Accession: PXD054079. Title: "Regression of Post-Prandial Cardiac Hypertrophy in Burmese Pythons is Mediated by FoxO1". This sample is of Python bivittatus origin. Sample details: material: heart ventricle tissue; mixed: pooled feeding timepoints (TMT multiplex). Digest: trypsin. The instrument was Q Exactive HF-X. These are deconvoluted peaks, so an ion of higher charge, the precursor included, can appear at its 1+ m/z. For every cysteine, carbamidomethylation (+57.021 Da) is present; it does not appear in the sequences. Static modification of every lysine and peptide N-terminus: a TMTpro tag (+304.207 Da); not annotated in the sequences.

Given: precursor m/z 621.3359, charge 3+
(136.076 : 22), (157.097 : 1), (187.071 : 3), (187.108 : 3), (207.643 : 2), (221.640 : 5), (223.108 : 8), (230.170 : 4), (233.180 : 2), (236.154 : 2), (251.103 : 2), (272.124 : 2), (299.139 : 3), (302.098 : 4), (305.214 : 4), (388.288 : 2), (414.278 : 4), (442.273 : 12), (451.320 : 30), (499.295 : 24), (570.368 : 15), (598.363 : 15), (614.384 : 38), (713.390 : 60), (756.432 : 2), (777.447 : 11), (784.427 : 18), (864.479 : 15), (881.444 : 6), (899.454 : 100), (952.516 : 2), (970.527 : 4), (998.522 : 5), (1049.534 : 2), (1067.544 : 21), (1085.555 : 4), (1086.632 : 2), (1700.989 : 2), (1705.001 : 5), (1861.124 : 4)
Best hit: HGVDADVSYYK
Match confidence: 99%
Modifications: only the fixed ones | Calculated monoisotopic mass: 1860.9867 Da | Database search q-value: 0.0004 | Protein's organism: Python bivittatus | Observed mass: 1860.986 Da | Order not fixed by the main ion series: none
Peak assignments:
(136.076 : 22) "Imm-Y", (157.097 : 1) "internal GV", (187.071 : 3) "internal DA", (187.108 : 3) "internal VS", (207.643 : 2) "?", (221.640 : 5) "b_1^2+", (223.108 : 8) "internal SY-28", (230.170 : 4) "?", (233.180 : 2) "?", (236.154 : 2) "?", (251.103 : 2) "internal SY", (272.124 : 2) "internal GVD", (299.139 : 3) "?", (302.098 : 4) "internal DAD", (305.214 : 4) "whole tag", (388.288 : 2) "?", (414.278 : 4) "a_1", (442.273 : 12) "b_1", (451.320 : 30) "y_1", (499.295 : 24) "b_2", (570.368 : 15) "a_3", (598.363 : 15) "b_3", (614.384 : 38) "y_2", (713.390 : 60) "b_4", (756.432 : 2) "a_5", (777.447 : 11) "y_3", (784.427 : 18) "b_5", (864.479 : 15) "y_4", (881.444 : 6) "b_6-18", (899.454 : 100) "b_6", (952.516 : 2) "?", (970.527 : 4) "a_7", (998.522 : 5) "b_7", (1049.534 : 2) "?", (1067.544 : 21) "b_8-18", (1085.555 : 4) "b_8", (1086.632 : 2) "?", (1700.989 : 2) "?", (1705.001 : 5) "?", (1861.124 : 4) "?"